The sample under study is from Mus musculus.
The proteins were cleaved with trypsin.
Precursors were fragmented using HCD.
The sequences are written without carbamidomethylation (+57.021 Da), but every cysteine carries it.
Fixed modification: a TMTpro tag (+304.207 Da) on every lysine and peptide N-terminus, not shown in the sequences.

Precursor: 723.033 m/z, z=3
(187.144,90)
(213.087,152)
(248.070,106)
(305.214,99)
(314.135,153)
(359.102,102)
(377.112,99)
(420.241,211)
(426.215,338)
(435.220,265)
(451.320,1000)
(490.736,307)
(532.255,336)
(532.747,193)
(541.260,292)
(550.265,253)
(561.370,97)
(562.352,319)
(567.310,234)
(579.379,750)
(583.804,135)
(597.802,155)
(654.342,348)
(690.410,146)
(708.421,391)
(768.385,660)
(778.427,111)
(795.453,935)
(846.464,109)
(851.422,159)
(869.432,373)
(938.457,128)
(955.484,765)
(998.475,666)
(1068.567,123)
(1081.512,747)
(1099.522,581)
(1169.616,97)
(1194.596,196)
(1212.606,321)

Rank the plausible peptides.
DFSNTETLCSEQK
Reliability: 99%

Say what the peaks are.
248.070 is internal CS | 305.214 is cleaved tag | 359.102 is internal CSE-H2O | 377.112 is internal CSE | 420.241 is b1 | 451.320 is y1 | 561.370 is y2-H2O | 562.352 is y2-NH3 | 567.310 is b2 | 579.379 is y2 | 654.342 is b3 | 690.410 is y3-H2O | 708.421 is y3 | 768.385 is b4 | 778.427 is y4-NH3 | 795.453 is y4 | 851.422 is b5-H2O | 869.432 is b5 | 938.457 is y5-NH3 | 955.484 is y5 | 998.475 is b6 | 1068.567 is y6 | 1081.512 is b7-H2O | 1099.522 is b7 | 1169.616 is y7 | 1194.596 is b8-H2O | 1212.606 is b8

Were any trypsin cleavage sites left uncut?
None present.